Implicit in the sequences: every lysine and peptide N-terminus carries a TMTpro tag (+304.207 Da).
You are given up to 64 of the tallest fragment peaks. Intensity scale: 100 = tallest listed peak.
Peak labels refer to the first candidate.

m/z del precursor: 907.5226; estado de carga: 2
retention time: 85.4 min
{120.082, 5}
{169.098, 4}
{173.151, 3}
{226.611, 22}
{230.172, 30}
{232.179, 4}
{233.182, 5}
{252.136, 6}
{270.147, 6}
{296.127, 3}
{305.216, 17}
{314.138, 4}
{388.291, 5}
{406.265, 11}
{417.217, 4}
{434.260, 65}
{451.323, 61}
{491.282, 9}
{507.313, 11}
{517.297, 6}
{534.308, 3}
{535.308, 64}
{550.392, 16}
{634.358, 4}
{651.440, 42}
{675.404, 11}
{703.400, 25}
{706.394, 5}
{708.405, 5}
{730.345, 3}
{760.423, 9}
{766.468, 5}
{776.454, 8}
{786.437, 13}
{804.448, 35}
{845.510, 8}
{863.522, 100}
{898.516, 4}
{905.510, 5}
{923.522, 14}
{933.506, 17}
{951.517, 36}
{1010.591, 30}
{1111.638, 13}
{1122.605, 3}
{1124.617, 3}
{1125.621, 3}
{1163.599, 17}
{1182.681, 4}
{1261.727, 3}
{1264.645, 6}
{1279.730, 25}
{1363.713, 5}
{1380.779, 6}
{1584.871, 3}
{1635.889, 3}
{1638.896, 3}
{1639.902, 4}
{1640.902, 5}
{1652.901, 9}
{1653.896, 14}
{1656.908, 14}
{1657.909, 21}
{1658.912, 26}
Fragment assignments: [(451.323, "y1"), (550.392, "y2"), (651.440, "y3"), (766.468, "y4"), (863.522, "y5"), (1010.591, "y6"), (1111.638, "y7"), (1182.681, "y8"), (1279.730, "y9"), (1380.779, "y10"), (434.260, "b1"), (535.308, "b2"), (703.400, "b4"), (804.448, "b5"), (951.517, "b6"), (1163.599, "b8"), (1264.645, "b9"), (1363.713, "b10"), (845.510, "y5-H2O"), (1261.727, "y9-H2O"), (517.297, "b2-H2O"), (786.437, "b5-H2O"), (933.506, "b6-H2O"), (406.265, "a1"), (507.313, "a2"), (675.404, "a4"), (776.454, "a5"), (923.522, "a6"), (898.516, "precursor-H2O++"), (169.098, "internal PA"), (252.136, "internal TPA-H2O"), (270.147, "internal TPA"), (296.127, "internal PDT-H2O"), (314.138, "internal PDT"), (417.217, "internal PATF"), (120.082, "F immonium"), (305.216, "tag ion")]
Ranked matches:
  ETPATFPDTVK 0.99
PTMs: only the fixed ones
Elemental formula: C70[13C]14H134N14[15N]4O25
Backbone bonds with an ion: 10 of 10
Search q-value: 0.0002
From protein: Neurobeachin (Nbea, Q9EPN1)
Position in protein: 1633-1643
Protein's organism: Mus musculus
Precursor neutral mass: 1813.031 Da
Order not shown by the fragments: none

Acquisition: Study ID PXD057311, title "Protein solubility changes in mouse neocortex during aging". The sample derives from Mus musculus. The study examines how protein solubility changes in mouse neocortex during aging, profiling the insoluble proteome (insolubilome) as a readout of proteostasis. Neocortex tissue fractions from mice of different ages were labelled with 18-plex TMT, pooled and fractionated, so every run contains all conditions. Neocortex tissue fractions run on short gels, in-gel trypsin digestion, TMT 18-plex labelling, pooling, basic pH reverse phase fractionation, nano C18 LC-MS/MS (90 min gradient) in data-dependent HCD mode on an Orbitrap. Conditions of this sample: run type: fraction series; material: neocortex; fraction: basic pH fraction 64. The protease used was trypsin. The spectra come from Orbitrap Exploris 480, and fragmentation was by HCD.